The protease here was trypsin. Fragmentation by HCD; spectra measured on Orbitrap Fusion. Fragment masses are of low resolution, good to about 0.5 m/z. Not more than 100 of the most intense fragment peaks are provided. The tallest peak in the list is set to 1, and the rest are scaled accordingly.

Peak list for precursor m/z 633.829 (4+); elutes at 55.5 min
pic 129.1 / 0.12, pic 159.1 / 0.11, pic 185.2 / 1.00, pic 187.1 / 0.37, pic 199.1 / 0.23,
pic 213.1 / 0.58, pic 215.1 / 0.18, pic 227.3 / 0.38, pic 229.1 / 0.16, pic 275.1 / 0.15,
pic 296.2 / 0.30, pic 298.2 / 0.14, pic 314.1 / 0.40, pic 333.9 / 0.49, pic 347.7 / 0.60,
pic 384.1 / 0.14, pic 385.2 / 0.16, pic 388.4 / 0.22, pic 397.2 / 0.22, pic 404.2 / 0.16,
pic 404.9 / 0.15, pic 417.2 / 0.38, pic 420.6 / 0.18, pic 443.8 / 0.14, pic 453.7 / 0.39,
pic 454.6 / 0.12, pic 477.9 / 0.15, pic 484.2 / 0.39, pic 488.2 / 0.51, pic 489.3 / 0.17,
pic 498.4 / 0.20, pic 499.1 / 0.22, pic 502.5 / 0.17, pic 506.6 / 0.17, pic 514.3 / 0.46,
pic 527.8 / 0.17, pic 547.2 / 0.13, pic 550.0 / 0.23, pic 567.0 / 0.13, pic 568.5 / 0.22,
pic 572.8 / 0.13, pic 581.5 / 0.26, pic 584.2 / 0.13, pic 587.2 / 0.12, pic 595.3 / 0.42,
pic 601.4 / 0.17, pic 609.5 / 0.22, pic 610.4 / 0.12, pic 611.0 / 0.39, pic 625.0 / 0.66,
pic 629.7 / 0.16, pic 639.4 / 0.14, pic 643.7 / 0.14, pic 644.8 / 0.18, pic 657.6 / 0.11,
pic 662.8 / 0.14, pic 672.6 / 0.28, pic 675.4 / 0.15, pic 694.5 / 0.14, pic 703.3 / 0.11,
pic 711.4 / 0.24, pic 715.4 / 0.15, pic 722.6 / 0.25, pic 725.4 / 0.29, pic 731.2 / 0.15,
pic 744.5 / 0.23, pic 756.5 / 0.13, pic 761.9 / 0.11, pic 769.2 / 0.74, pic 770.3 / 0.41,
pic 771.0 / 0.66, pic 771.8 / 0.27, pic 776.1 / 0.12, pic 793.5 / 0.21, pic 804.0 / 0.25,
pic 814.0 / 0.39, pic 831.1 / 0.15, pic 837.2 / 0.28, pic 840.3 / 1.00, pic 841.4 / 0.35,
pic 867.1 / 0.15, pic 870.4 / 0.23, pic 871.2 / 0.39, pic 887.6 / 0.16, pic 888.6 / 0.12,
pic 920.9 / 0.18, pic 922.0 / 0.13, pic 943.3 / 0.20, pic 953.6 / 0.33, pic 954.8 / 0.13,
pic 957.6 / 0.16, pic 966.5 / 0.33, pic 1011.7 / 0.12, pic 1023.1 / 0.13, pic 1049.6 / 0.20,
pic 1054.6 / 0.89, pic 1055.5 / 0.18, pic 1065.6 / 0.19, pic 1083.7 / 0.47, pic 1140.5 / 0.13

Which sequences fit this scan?
1) EGRDHVVLYGWHPVSQALANAGR (prob. 99%)

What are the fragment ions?
ion	m/z
W immonium	159.1
b2	187.1
y2-NH3	215.1
b5 2+	298.2
b6 2+	347.7
b7 2+	397.2
y4	417.2
b8 2+	453.7
b12 3+	484.2
y5	488.2
y5 isotope	489.3
b5	595.3
y6	601.4
y12 2+	611.0
b12 2+	725.4
y15 2+	814.0
b15 2+	867.1
y16 2+ or y9-NH3	870.4
y9	887.6
b17-H2O 2+	957.6
b17 2+	966.5
b18 2+	1023.1
y11	1083.7

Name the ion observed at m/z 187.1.
m/z 187.1, ion b2, the first 2 residues (EG), charge 1+.

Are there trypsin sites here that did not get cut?
1: after R3.

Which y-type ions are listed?
y4, y5, y6, y9, y11, y12 and y15.